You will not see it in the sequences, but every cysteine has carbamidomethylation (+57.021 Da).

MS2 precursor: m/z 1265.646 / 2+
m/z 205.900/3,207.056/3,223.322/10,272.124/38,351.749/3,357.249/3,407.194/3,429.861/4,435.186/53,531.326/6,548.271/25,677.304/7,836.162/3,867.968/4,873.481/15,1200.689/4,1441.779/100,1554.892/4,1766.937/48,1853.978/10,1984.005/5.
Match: (+43.01)-EVYLESPDIPWTAIGGLDEVKR (0.40)
Observed mass: 2529.277 Da
Ion assignments: 272.124 (b2) | 407.194 (a3) | 435.186 (b3) | 531.326 (y4) | 548.271 (b4) | 677.304 (b5) | 873.481 (y8) | 1441.779 (y13) | 1766.937 (y16) | 1853.978 (y17)

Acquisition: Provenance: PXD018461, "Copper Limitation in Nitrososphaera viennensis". The biological source of the sample is Nitrososphaera viennensis EN76. Sample conditions: strain: EN76; material: cells; treatment: copper limitation (TETA chelator); time: 13 days; extract: TRIzol protein extract. Enzyme used for proteolysis: trypsin. Recorded on Q Exactive Plus. Fragment m/z values are singly charged equivalents where a charge could be assigned, and as recorded otherwise.